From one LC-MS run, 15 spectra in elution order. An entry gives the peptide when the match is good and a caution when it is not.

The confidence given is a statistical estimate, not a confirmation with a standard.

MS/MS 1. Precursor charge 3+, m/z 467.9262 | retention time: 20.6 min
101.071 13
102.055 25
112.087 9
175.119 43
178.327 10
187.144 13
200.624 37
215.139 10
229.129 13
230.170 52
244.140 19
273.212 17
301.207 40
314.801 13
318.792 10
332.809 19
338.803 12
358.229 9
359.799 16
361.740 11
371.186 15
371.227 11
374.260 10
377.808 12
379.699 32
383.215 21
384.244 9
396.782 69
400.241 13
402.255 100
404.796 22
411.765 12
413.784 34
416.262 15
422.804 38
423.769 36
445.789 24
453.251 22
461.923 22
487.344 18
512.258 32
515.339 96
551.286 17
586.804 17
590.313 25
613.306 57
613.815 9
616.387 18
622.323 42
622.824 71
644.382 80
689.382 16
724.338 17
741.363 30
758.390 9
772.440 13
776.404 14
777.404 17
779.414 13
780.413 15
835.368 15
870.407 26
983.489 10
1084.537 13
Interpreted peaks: Q immonium at 101.071, E immonium at 102.055, R-NH3 immonium at 112.087, y1 at 175.119, int TL-CO at 187.144, y3(2+) at 200.624, int TL at 215.139, intact tag at 230.170, y2 at 244.140, a1 at 273.212, b1 at 301.207, y6-NH3(2+) at 371.186, a2 at 374.260, y6(2+) at 379.699, y3-NH3 at 383.215, b2-H2O at 384.244, y3 at 400.241, b2 at 402.255, prec-H2O(3+) at 461.923, a3 at 487.344, y4-NH3 at 512.258, b3 at 515.339, y9(2+) at 551.286, y5-NH3 at 613.306, a4 at 616.387, b4 at 644.382, y6-NH3 at 741.363, y6 at 758.390, b5 at 772.440, y7-NH3 at 870.407, y8-NH3 at 983.489, y9-NH3 at 1084.537
Possible sequences: {"[TMT6plex]-ATLEQTERS[Dehydrated]R": 0.90}
Chemical formula: C55[13C]4H101N18[15N]O20
Bond coverage: 8 of 9
Neutral mass: 1400.757 Da

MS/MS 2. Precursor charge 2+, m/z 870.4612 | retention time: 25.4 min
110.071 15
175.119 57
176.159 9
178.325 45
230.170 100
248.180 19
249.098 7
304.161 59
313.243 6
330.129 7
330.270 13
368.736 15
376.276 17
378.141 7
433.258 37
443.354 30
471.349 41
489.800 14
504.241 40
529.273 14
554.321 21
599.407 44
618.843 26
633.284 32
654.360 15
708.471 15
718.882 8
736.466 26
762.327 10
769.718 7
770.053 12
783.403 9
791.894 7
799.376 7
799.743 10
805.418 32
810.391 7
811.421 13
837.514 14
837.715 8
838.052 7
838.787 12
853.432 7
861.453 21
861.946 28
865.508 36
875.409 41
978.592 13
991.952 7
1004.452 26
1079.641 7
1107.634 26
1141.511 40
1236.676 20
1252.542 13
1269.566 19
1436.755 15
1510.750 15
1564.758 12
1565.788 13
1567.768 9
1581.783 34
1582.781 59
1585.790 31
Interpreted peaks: H immonium at 110.071, y1 at 175.119, intact tag at 230.170, y2 at 304.161, int EEA at 330.129, a1 at 330.270, a2 at 443.354, b2 at 471.349, b6(2+) at 489.800, y4 at 504.241, b7(2+) at 554.321, b3 at 599.407, b8(2+) at 618.843, y5 at 633.284, b9(2+) at 654.360, a4 at 708.471, b10(2+) at 718.882, b4 at 736.466, y6 at 762.327, b11(2+) at 783.403, a5 at 837.514, prec-H2O(2+) at 861.453, prec-NH3(2+) at 861.946, b5 at 865.508, y7 at 875.409, b6 at 978.592, y8 at 1004.452, a7 at 1079.641, b7 at 1107.634, y9 at 1141.511, b8 at 1236.676, y10-NH3 at 1252.542, y10 at 1269.566, b10 at 1436.755, b11 at 1565.788
Possible sequences: {"K[TMT6plex]IQHELEEAEER": 0.50, "K[TMT6plex]LQHELEEAEER": 0.50}
The sequence fits with Ile and with Leu.
Neutral mass: 1738.908 Da

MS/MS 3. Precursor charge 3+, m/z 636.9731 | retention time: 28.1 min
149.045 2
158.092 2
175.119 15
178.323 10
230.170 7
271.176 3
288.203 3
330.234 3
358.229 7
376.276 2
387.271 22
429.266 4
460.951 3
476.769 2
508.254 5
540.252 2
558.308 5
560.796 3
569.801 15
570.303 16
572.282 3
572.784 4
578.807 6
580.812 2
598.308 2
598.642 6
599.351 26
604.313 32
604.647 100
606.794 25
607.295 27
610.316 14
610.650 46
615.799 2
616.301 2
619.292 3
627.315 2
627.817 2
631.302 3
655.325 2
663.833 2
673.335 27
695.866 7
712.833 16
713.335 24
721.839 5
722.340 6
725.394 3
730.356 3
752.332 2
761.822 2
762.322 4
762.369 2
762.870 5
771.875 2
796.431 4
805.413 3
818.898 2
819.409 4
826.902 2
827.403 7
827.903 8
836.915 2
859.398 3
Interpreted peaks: y1-NH3 at 158.092, y1 at 175.119, intact tag at 230.170, y2-NH3 at 271.176, y2 at 288.203, a1 at 330.234, b1 at 358.229, y3 at 387.271, b2 at 429.266, y9-H3PO4(2+) at 476.769, b7(2+) at 508.254, b3 at 558.308, y11-H3PO4(2+) at 569.801, y11-H3PO4(2+) M+1 at 570.303, b9(2+) at 572.282, b9(2+) M+1 at 572.784, y5 at 599.351, prec-H3PO4(3+) at 604.313, b10-H3PO4(2+) at 606.794, b10-H3PO4(2+) M+1 at 607.295, y12-H3PO4(2+) at 627.315, y12-H3PO4(2+) M+1 at 627.817, prec-NH3(3+) at 631.302, b4-H2O at 655.325, b4 at 673.335, b12-H3PO4(2+) at 712.833, b5-NH3 at 713.335, y7-H3PO4 at 725.394, b5 at 730.356, b12(2+) at 761.822, b13-H3PO4(2+) at 762.369, y8-H3PO4 at 796.431, b6 at 859.398
Possible sequences: {"[TMT6plex]-QAEN[Deamidated]GERAGS[Phospho]PDVLR": 0.90}
Chemical formula: C72[13C]4H127N23[15N]O31P
Bond coverage: 12 of 14
Neutral mass: 1907.897 Da

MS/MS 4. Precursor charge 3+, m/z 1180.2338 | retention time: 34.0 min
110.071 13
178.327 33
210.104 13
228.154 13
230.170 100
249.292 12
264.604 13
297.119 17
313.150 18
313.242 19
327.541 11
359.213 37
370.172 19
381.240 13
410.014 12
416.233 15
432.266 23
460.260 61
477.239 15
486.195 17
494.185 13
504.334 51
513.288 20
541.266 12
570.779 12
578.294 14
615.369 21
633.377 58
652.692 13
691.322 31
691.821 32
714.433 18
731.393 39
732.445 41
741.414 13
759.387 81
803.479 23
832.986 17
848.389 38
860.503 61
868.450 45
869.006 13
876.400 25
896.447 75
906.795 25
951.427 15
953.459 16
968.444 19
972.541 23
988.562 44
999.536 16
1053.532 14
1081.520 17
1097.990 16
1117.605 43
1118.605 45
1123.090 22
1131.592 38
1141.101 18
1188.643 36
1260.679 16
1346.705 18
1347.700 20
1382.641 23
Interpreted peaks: H immonium at 110.071, intact tag at 230.170, int PSQ at 313.150, b1 at 359.213, int QGPS at 370.172, a2 at 432.266, b2 at 460.260, b6(2+) at 477.239, y2 at 504.334, b7(2+) at 541.266, y3-H2O at 615.369, y3 at 633.377, b10(2+) at 691.322, b10(2+) M+1 at 691.821, y4-H2O at 714.433, a4 at 731.393, y4 at 732.445, b4 at 759.387, y5 at 803.479, y6 at 860.503, a5 at 868.450, b14(2+) at 876.400, b5 at 896.447, b6 at 953.459, b16(2+) at 968.444, y7 at 988.562, a7 at 1053.532, b7 at 1081.520, y8 at 1117.605, y8 M+1 at 1118.605, y9 at 1188.643, y11 at 1346.705, y11 M+1 at 1347.700
Possible sequences: {"[TMT6plex]-ETPW[Oxidation]HGQGQDQGQGPSQESAAEQGAVEK[TMT6plex]Q": 0.70}
Neutral mass: 3537.680 Da

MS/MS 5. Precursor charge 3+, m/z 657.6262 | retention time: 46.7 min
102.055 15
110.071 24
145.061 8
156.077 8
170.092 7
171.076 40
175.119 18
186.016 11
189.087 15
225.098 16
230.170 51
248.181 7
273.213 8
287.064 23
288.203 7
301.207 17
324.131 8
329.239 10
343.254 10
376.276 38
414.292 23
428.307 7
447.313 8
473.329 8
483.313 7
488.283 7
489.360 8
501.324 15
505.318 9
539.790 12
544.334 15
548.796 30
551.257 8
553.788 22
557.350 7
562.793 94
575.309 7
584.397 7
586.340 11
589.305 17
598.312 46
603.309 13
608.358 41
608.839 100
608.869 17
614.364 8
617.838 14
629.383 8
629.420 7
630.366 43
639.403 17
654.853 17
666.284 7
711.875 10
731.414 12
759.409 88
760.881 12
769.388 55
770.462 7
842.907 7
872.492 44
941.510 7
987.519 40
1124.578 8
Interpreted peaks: E immonium at 102.055, H immonium at 110.071, y2-H3PO4 at 189.087, intact tag at 230.170, a1 at 273.213, y2 at 287.064, b1 at 301.207, int DHA at 324.131, b2 at 414.292, a3 at 473.329, b3-H2O at 483.313, b3 at 501.324, b8-H2O(2+) at 553.788, b8(2+) at 562.793, b9-H2O(2+) at 589.305, b9(2+) at 598.312, b4 at 630.366, b10(2+) at 654.853, b11(2+) at 711.875, a5 at 731.414, b5 at 759.409, b12-NH3(2+) at 760.881, b12(2+) at 769.388, b13(2+) at 842.907, b6 at 872.492, b7 at 987.519, b8 at 1124.578
Possible sequences: {"[TMT6plex]-AISEELDHALNDM[Oxidation]T[Phospho]S": 0.75, "[TMT6plex]-AISEELDHALNDM[Oxidation]TS[Phospho]": 0.20}
These differ only in where the modification sits.
Neutral mass: 1969.857 Da

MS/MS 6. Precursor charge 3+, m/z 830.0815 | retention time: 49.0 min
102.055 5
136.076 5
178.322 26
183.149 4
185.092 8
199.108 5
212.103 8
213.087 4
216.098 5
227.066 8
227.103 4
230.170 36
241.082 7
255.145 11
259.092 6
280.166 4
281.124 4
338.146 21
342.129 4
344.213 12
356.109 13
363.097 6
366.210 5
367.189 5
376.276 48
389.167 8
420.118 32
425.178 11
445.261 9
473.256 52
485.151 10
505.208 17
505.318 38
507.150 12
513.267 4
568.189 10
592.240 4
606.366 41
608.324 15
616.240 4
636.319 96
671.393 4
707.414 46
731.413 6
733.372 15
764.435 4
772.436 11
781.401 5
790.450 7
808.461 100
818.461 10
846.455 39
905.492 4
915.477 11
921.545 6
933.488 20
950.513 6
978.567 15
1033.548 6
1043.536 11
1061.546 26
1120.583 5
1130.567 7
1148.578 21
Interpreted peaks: E immonium at 102.055, Y immonium at 136.076, int SP at 185.092, int PN at 212.103, int SQ at 216.098, intact tag at 230.170, b1 at 344.213, y1 at 376.276, a2 at 445.261, b2 at 473.256, y2 at 505.318, int PLSQS at 513.267, y3 at 606.366, a3 at 608.324, b3 at 636.319, y4 at 707.414, b4 at 733.372, y5-H2O at 790.450, y5 at 808.461, a5 at 818.461, b5 at 846.455, a6 at 905.492, b6-H2O at 915.477, y6 at 921.545, b6 at 933.488, y7 at 978.567, a7 at 1033.548, b7-H2O at 1043.536, b7 at 1061.546, a8 at 1120.583, b8-H2O at 1130.567, b8 at 1148.578
Possible sequences: {"[TMT6plex]-NEYPLSQSPNC[Methylthio]GITTTEK[TMT6plex] as its M+2 isotope": 0.85, "[TMT6plex]-NEYPLSQSPN[Deamidated]C[Methylthio]GITTTEK[TMT6plex] as its M+1 isotope": 0.15}
Either deamidation, or the instrument picked a heavier isotope.
Chemical formula: C100[13C]8H174N24[15N]2O36S2
Bond coverage: 15 of 17
Neutral mass: 2487.223 Da (M+2 peak)

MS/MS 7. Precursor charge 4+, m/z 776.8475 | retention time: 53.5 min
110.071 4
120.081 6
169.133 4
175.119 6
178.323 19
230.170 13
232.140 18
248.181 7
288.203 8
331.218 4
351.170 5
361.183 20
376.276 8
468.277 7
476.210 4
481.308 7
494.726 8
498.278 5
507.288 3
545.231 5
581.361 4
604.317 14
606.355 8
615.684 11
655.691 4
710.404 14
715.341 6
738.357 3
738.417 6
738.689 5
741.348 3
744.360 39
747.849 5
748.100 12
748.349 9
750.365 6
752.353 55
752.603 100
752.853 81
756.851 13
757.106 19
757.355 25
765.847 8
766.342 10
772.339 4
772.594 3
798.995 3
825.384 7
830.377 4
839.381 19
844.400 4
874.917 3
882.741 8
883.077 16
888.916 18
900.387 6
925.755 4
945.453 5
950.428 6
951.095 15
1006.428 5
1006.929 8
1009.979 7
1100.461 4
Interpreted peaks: H immonium at 110.071, F immonium at 120.081, y1 at 175.119, intact tag at 230.170, y2 at 232.140, b1 at 331.218, y6-H3PO4(2+) at 351.170, y3 at 361.183, b2 at 468.277, y4 at 476.210, y9-H3PO4(2+) at 494.726, b6(2+) at 498.278, y5-H3PO4 at 545.231, b3 at 581.361, b8(2+) at 604.317, b4 at 710.404, prec-H3PO4(4+) at 752.353, prec-H3PO4(4+) M+1 at 752.603, prec-H3PO4(4+) M+2 at 752.853, b11(2+) at 765.847, b11(2+) M+1 at 766.342, prec-H2O(4+) at 772.339, prec-NH3(4+) at 772.594, y20(3+) at 798.995, y7-H3PO4 at 830.377, b12(2+) at 839.381, b13(2+) at 888.916, y16-H3PO4(2+) at 900.387, b14(2+) at 945.453, y18-H3PO4(2+) at 1006.428, y18-H3PO4(2+) M+1 at 1006.929, b15(2+) at 1009.979
Possible sequences: {"[TMT6plex]-THIEQ[Deamidated]RPDC[Methylthio]SSFVIESAERS[Phospho]DEGR": 0.90}
Chemical formula: C121[13C]4H200N36[15N]O49PS2
Bond coverage: 15 of 23
Neutral mass: 3103.361 Da

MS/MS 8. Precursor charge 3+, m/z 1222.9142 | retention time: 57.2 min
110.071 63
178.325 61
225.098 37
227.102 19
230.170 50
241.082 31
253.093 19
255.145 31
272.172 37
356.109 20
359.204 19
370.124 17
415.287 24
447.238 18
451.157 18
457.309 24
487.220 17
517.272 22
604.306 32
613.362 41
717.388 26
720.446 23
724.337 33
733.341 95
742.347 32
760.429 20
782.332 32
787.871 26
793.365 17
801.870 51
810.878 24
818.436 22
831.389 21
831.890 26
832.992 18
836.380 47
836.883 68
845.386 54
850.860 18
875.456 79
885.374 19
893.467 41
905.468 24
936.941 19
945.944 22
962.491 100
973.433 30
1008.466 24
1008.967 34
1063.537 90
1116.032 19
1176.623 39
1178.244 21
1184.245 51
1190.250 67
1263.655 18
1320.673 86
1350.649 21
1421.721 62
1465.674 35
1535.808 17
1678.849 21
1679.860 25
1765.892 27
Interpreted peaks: H immonium at 110.071, int N[Deamidated]H-CO at 225.098, intact tag at 230.170, int N[Deamidated]H at 253.093, y2-NH3 at 255.145, y2 at 272.172, y3 at 359.204, b6(2+) at 447.238, b2 at 457.309, y5 at 517.272, y6 at 604.306, b4-H2O at 613.362, y7 at 717.388, b12-H2O(2+) at 733.341, b12(2+) at 742.347, b5-H2O at 760.429, b13-H2O(2+) at 801.870, b13(2+) at 810.878, y8 at 818.436, b14-H3PO4(2+) at 845.386, b6-H2O at 875.456, b14-H2O(2+) at 885.374, b6 at 893.467, y9 at 905.468, y10 at 962.491, y11 at 1063.537, y12 at 1176.623, y13 at 1263.655, y14 at 1320.673, b11-H2O at 1350.649, y15 at 1421.721, b12-H2O at 1465.674, y18 at 1678.849, y18 M+1 at 1679.860, y19 at 1765.892
Possible sequences: {"[TMT6plex]-ARSSFDSSTAEN[Deamidated]HS[Phospho]LSGSLTGSLTGSTLSSASPR as its M+1 isotope": 0.80, "[TMT6plex]-ARSS[Phospho]FDSSTAENHSLSGSLTGSLTGSTLSSASPR as its M+2 isotope": 0.05}
Neutral mass: 3665.721 Da (M+1 peak)

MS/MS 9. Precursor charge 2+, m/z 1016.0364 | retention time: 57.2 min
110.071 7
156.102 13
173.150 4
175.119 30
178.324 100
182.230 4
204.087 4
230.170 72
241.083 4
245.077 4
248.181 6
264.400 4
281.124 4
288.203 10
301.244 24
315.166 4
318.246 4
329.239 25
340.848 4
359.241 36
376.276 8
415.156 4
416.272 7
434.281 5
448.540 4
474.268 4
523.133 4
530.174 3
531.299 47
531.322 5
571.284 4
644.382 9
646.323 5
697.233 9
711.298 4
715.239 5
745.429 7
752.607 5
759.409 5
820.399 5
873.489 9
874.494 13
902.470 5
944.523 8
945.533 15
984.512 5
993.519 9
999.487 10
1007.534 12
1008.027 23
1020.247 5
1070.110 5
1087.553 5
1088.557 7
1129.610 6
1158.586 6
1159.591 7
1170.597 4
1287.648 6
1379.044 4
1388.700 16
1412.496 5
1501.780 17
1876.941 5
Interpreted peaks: y1 at 175.119, intact tag at 230.170, y2 at 288.203, a1 at 301.244, b1 at 329.239, y3 at 359.241, int NNDA at 415.156, b2 at 416.272, y4 at 474.268, b3 at 531.299, y5-NH3 at 571.284, b4 at 644.382, b5 at 745.429, b6 at 873.489, y7 at 902.470, b7 at 944.523, y8-NH3 at 999.487, prec-NH3(2+) at 1007.534, prec-NH3(2+) M+1 at 1008.027, y9 at 1087.553, y9 M+1 at 1088.557, b9 at 1129.610, y10 at 1158.586, y10 M+1 at 1159.591
Possible sequences: {"[TMT6plex]-VSDLTQAANK[Lactyl]NNDALR": 0.75}
Neutral mass: 2030.058 Da

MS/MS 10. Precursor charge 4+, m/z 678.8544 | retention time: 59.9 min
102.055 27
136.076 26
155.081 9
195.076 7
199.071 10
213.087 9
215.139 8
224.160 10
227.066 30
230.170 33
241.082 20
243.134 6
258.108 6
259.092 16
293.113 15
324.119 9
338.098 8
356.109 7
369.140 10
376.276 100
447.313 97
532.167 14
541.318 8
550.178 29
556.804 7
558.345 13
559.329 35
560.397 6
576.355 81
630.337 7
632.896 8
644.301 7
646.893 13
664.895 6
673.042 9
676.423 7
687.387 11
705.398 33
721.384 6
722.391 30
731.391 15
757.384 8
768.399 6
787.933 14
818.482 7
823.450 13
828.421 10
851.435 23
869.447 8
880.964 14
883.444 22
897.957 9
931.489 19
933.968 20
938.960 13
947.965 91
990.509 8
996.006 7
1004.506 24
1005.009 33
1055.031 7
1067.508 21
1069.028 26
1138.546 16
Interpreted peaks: E immonium at 102.055, Y immonium at 136.076, int EL-CO at 215.139, y2(2+) at 224.160, intact tag at 230.170, int EE-H2O at 241.082, int EL at 243.134, int EE at 259.092, int YE at 293.113, y1 at 376.276, y2 at 447.313, b2-H2O at 541.318, y3-H2O at 558.345, b2 at 559.329, y3 at 576.355, y4-H2O at 687.387, y4 at 705.398, b3 at 722.391, y10(2+) at 731.391, b10(2+) at 768.399, y11(2+) at 787.933, y5 at 818.482, y12(2+) at 823.450, b4 at 851.435, y13(2+) at 880.964, b12(2+) at 883.444, y14(2+) at 931.489, b13-H2O(2+) at 938.960, b13(2+) at 947.965, y15(2+) at 996.006, b14(2+) at 1004.506, b14(2+) M+1 at 1005.009, b6 at 1067.508, b15(2+) at 1069.028, b7 at 1138.546
Possible sequences: {"[TMT6plex]-TK[Succinyl]YETDAIQRTEELEEAK[TMT6plex]": 0.90}
Chemical formula: C111[13C]8H192N26[15N]2O43
Bond coverage: 14 of 17
Neutral mass: 2711.388 Da

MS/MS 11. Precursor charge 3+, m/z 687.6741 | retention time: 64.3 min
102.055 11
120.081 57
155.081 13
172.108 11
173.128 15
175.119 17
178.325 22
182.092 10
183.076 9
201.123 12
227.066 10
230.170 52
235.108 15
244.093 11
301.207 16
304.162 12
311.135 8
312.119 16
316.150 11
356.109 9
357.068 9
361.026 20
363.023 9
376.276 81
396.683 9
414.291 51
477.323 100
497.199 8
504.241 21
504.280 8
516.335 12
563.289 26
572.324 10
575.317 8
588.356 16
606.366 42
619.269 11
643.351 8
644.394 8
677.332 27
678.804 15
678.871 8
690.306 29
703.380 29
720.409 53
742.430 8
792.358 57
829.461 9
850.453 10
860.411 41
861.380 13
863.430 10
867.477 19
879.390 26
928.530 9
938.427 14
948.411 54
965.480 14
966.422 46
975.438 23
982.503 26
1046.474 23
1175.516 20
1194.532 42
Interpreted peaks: E immonium at 102.055, F immonium at 120.081, int SL-CO at 173.128, int SL at 201.123, intact tag at 230.170, int NE at 244.093, b1 at 301.207, int SLD at 316.150, y1 at 376.276, b2 at 414.291, y2 at 477.323, b3 at 563.289, y3-H2O at 588.356, y3 at 606.366, b4 at 677.332, y4-NH3 at 703.380, y4 at 720.409, b5 at 792.358, y5-NH3 at 850.453, b6-H2O at 861.380, y5 at 867.477, b6 at 879.390, a7 at 938.427, b7-H2O at 948.411, y6-NH3 at 965.480, b7 at 966.422, y6 at 982.503, b9 at 1194.532
Possible sequences: {"[TMT6plex]-ALC[Methylthio]NDSSLDFNETK[TMT6plex]": 0.99}
Chemical formula: C81[13C]8H143N19[15N]2O30S2
Bond coverage: 13 of 13
Neutral mass: 2060.000 Da

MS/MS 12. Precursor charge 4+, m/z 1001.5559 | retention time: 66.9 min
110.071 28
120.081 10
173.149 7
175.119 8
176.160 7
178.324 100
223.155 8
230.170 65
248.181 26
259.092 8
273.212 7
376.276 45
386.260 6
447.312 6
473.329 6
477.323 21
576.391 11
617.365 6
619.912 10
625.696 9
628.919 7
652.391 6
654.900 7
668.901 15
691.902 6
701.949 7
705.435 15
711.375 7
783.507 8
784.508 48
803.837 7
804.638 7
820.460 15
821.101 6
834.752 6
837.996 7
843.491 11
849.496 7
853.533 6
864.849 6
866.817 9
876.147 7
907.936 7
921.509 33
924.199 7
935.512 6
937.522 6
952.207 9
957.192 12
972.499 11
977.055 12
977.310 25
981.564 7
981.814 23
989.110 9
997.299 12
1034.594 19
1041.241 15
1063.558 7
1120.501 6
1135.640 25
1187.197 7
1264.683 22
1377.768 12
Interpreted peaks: H immonium at 110.071, intact tag at 230.170, a1 at 273.212, y1 at 376.276, y2 at 477.323, y3 at 576.391, b6-H3PO4(2+) at 619.912, b12(3+) at 625.696, b6(2+) at 668.901, y4 at 705.435, b4-H3PO4 at 784.508, y5 at 820.460, b10(2+) at 837.996, b11-H3PO4(2+) at 853.533, b20(3+) at 876.147, y6 at 921.509, prec-H3PO4(4+) at 977.055, prec-H3PO4(4+) M+1 at 977.310, b14-H3PO4(2+) at 989.110, prec-NH3(4+) at 997.299, y7 at 1034.594, y26(3+) at 1041.241, y8 at 1135.640, y9 at 1264.683, y10 at 1377.768
Possible sequences: {"[TMT6plex]-AK[TMT6plex]GS[Phospho]PK[TMT6plex]PAAVEAVTAAGSQHIQ[Deamidated]TLTDEVTK[TMT6plex]": 0.85, "[TMT6plex]-AK[TMT6plex]GS[Phospho]PK[TMT6plex]PAAVEAVTAAGSQHIQTLTDEVTK[TMT6plex] as its M+1 isotope": 0.05}
Either deamidation, or the instrument picked a heavier isotope.
Chemical formula: C161[13C]16H297N40[15N]4O57P
Bond coverage: 14 of 29
Neutral mass: 4002.194 Da

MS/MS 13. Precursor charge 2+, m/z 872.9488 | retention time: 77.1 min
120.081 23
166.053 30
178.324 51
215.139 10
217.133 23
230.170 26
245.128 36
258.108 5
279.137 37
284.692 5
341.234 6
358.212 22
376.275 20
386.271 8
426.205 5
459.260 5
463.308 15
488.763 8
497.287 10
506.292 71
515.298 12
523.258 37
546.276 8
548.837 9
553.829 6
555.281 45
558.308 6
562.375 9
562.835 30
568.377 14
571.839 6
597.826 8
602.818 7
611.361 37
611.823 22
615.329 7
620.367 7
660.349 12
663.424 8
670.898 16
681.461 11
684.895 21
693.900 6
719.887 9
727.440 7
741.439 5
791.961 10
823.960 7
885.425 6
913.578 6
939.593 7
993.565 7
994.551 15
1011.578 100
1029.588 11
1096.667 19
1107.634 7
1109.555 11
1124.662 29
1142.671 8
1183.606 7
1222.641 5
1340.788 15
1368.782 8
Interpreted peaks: F immonium at 120.081, y1 at 166.053, y2-CH4SO at 215.139, int PF-CO at 217.133, intact tag at 230.170, int PF at 245.128, y2 at 279.137, int LPF at 358.212, b1 at 386.271, y3 at 426.205, y4-CH4SO at 459.260, b6-H2O(2+) at 488.763, b7-H3PO4(2+) at 506.292, y4 at 523.258, b7-H2O(2+) at 546.276, b7(2+) at 555.281, b8-H3PO4(2+) at 562.835, b3-H3PO4 at 568.377, b8-H2O(2+) at 602.818, b9-H3PO4(2+) at 611.361, b8(2+) at 611.823, b9(2+) at 660.349, b4-H3PO4 at 681.461, b10-H3PO4(2+) at 684.895, b11-H3PO4(2+) at 741.439, prec-H3PO4(2+) at 823.960, b7-H3PO4 at 1011.578, b7 at 1109.555, b8-H3PO4 at 1124.662, b8 at 1222.641, b10-H3PO4 at 1368.782
Possible sequences: {"[TMT6plex]-RLS[Phospho]LSQDLPFLM[Oxidation]": 0.95}
Chemical formula: C72[13C]4H127N17[15N]O24PS
Bond coverage: 6 of 11
Neutral mass: 1743.883 Da

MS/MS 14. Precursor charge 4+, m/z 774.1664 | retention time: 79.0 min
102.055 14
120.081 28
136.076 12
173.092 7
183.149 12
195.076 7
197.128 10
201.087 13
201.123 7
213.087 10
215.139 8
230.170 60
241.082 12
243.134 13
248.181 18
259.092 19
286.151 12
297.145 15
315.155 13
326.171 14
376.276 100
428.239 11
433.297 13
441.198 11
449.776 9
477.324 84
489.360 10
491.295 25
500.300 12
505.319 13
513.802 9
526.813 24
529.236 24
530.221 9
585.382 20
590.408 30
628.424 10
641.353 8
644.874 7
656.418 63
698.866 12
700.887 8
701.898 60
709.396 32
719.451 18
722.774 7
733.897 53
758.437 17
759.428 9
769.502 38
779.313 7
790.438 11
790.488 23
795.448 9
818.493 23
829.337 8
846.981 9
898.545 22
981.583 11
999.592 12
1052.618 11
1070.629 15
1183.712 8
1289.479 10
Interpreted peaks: E immonium at 102.055, int TA at 173.092, int IT-H2O at 197.128, int AE at 201.087, int IT at 215.139, intact tag at 230.170, int LE at 243.134, int ER at 286.151, y1 at 376.276, y2 at 477.324, int ERQD at 529.236, b3 at 585.382, y3 at 590.408, a4 at 628.424, y9(2+) at 644.874, b4 at 656.418, y10-NH3(2+) at 700.887, y10(2+) at 709.396, y4 at 719.451, b5 at 769.502, y5 at 790.488, b6 at 898.545, b7-H2O at 981.583, b7 at 999.592, b8-H2O at 1052.618, b8 at 1070.629, b9 at 1183.712
Possible sequences: {"[TMT6plex]-ELLALETALGGQC[Methylthio]VERQDVAEITK[TMT6plex] as its M+3 isotope": 0.60, "[TMT6plex]-ELLALETALGGQ[Deamidated]C[Methylthio]VERQDVAEITK[TMT6plex] as its M+2 isotope": 0.30}
Either deamidation, or the instrument picked a heavier isotope.
Neutral mass: 3092.636 Da (M+3 peak)

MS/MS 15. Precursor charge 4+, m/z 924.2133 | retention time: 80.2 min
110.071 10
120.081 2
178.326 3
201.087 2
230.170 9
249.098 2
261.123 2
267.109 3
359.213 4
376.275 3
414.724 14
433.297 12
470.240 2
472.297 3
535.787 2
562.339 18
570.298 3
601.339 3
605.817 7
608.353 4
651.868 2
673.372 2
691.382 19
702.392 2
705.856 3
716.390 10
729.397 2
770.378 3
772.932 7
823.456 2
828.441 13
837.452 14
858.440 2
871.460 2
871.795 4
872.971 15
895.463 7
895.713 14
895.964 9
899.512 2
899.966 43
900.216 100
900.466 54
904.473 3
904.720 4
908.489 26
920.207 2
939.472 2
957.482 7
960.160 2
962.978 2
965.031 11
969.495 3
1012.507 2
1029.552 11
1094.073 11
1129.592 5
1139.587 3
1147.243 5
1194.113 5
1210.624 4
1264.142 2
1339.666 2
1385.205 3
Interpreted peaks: H immonium at 110.071, intact tag at 230.170, b1 at 359.213, y1 at 376.275, y5(2+) at 414.724, y2 at 433.297, y6-H2O(2+) at 470.240, b2 at 472.297, y7(2+) at 535.787, y3 at 562.339, y8-H3PO4(2+) at 570.298, b3 at 601.339, y9-H3PO4(2+) at 605.817, b6(2+) at 608.353, b7(2+) at 651.868, y4-H2O at 673.372, y4 at 691.382, y11-H3PO4(2+) at 705.856, b8(2+) at 716.390, b4 at 729.397, y12-H3PO4(2+) at 770.378, b9(2+) at 772.932, y5 at 828.441, b5 at 858.440, y6-H2O at 939.472, y6 at 957.482, y8-H3PO4 at 1139.587, y9-H3PO4 at 1210.624, y10-H3PO4 at 1339.666
Possible sequences: {"[TMT6plex]-Q[Deamidated]IEQEK[TMT6plex]SELQAALEEAEAS[Phospho]LEHEEGK[TMT6plex]": 0.90}
Chemical formula: C146[13C]12H257N35[15N]3O60P
Bond coverage: 16 of 25
Neutral mass: 3692.824 Da

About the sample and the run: Origin (species): Mus musculus. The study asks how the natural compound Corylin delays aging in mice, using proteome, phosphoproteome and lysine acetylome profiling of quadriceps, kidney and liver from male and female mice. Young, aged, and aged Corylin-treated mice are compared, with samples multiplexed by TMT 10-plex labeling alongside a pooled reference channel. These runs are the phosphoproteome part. The sample: strain: C57BL/6J; material: quadriceps muscle; extract: TiO2 phosphopeptide enrichment (acetyl-lysine flow-through); sex: male; mixed groups: young, aged, aged + Corylin, pooled reference. Cleavage enzyme: trypsin. Analysis was carried out on Orbitrap Fusion Lumos.